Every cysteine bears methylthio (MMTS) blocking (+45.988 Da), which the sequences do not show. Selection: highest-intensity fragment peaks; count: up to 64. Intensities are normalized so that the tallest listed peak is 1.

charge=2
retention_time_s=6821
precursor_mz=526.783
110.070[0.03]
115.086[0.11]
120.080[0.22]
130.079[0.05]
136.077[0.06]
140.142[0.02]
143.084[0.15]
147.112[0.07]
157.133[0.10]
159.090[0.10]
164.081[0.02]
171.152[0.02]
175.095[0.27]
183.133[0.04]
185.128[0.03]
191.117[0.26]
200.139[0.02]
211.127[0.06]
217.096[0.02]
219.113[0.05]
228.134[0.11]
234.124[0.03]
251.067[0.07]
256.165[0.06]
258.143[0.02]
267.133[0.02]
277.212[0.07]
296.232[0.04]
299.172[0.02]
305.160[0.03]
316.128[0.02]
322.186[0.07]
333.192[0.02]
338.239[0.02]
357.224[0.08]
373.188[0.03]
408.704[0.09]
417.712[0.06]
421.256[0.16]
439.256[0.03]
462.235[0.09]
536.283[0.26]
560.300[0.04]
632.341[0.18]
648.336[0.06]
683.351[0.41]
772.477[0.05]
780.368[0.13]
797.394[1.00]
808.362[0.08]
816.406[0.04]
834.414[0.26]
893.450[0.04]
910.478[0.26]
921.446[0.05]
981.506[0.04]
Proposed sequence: AAINFDVFR
Reliability: very likely
Lower-ranked matches: none close
Mods: none | Calculated mass: 1051.5451 Da | Matched intensity: 56% | Bonds covered: 7 of 8 | From protein: Lipocalin/cytosolic fatty-acid binding domain-containing protein (HPBE_LOCUS17159, A0A183G656) | Organism: Heligmosomoides polygyrus | Measured neutral mass: 1051.551 Da | Order not fixed by the main ion series: F8-R9
Fragment matches: 115.086 = a2+, 120.080 = imm(F), 143.084 = b2+, 157.133 = AI-CO internal, 185.128 = AI internal, 200.139 = IN-CO internal, 228.134 = IN internal, 256.165 = b3+, 299.172 = AIN internal, 305.160 = y2-NH3+, 322.186 = y2+, 421.256 = y3+, 536.283 = y4+, 683.351 = y5+, 780.368 = y6-NH3+, 797.394 = y6+, 893.450 = y7-NH3+, 910.478 = y7+, 981.506 = y8+

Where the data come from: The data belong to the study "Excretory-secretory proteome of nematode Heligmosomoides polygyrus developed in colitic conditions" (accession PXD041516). The biological source of the sample is Heligmosomoides polygyrus bakeri. The study compares the excretory-secretory proteins of Heligmosomoides polygyrus bakeri fourth-stage larvae, males and females, that developed in mice with dextran sulphate sodium-induced colitis or in untreated control mice. Larvae were collected six days after infection, cultured by sex, and their secreted proteins identified by LC-MS/MS. Conditions of this sample: material: excretory-secretory products; time: L4 stage (6 days post infection). Protein digestion was performed with trypsin. Mass spectrometer: LTQ Orbitrap Elite.